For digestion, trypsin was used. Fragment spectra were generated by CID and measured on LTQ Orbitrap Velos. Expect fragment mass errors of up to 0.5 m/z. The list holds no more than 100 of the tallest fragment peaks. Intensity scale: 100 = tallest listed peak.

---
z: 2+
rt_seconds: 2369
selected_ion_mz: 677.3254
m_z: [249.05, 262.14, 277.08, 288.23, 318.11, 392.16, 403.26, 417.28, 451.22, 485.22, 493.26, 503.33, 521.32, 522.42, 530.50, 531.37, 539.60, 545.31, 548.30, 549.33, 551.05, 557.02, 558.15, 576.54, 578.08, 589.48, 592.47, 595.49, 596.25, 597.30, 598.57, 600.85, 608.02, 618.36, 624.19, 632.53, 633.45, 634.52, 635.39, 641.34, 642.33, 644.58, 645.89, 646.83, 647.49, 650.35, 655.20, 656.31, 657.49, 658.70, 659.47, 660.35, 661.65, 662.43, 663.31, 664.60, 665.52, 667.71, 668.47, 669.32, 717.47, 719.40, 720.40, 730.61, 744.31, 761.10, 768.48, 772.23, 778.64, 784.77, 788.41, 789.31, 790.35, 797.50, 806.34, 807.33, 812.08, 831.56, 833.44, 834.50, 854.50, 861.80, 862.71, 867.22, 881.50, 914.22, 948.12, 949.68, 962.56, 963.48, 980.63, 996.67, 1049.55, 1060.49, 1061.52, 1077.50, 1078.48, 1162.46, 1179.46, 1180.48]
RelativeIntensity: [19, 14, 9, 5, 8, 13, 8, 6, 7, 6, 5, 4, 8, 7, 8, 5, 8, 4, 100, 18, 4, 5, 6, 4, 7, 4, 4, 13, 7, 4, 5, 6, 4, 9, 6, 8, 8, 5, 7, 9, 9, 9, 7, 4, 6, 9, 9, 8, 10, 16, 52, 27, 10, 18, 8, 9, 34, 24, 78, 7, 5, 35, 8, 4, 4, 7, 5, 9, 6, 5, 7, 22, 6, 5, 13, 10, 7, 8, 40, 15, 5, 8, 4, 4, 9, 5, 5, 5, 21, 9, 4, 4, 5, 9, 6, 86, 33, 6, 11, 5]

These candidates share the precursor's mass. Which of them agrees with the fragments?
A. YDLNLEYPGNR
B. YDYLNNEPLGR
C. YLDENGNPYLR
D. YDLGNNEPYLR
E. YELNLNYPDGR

Best fit: C
Tally of matched b and y ions: 4 for A, 3 for B, 17 for C, 8 for D and 8 for E.

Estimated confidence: confident, 99%
Fragment assignments:
| m/z | ion |
|---|---|
| 548.30 | y4 |
| 1077.50 | y9 |
| 668.47 | precursor-H2O 2+ |
| 833.44 | y7 |
| 719.40 | y6 |
| 1078.48 | y9 13C |
| 789.31 | b7-NH3 |
| 962.56 | y8 |
| 662.43 | y5 |
| 549.33 | y4 13C |
| 834.50 | y7 13C |
| 806.34 | b7 |
| 392.16 | b3 |
| 1179.46 | b10 |
| 1060.49 | y9-NH3 |
| 277.08 | b2 |
| 963.48 | y8 13C |
| 720.40 | y6 13C |
| 663.31 | y5 13C |
| 521.32 | b4 |
| 451.22 | y3 |
| 635.39 | b5 |
| 788.41 | b7-H2O |
| 1061.52 | y9-NH3 13C |
| 790.35 | b7-NH3 13C |
| 1162.46 | b10-NH3 |
| 493.26 | a4 |
| 1180.48 | b10 13C |
| 288.23 | y2 |